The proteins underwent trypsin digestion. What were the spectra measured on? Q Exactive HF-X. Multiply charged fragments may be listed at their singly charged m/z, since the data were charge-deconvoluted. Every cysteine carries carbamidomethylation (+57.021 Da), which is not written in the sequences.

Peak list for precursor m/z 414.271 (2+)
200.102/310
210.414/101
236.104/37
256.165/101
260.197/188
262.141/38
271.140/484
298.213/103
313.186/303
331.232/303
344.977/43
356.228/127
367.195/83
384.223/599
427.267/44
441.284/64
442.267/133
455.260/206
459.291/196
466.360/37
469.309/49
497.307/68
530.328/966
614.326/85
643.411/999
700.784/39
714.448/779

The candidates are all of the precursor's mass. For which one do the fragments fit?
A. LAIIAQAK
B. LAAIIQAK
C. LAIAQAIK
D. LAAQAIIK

Which one? C, LAIAQAIK. Series b and y, matched ions: 4 for A, 4 for B, 8 for C and 6 for D.

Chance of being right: 0.99
Marked peaks: 200.102 internal-AQ, 256.165 internal-AIA, 260.197 y2, 271.140 internal-AQA, 298.213 b3, 313.186 internal-IAQ, 331.232 y3, 384.223 internal-AIAQ, 442.267 y4-NH3, 459.291 y4, 469.309 a5, 497.307 b5, 530.328 y5, 643.411 y6, 714.448 y7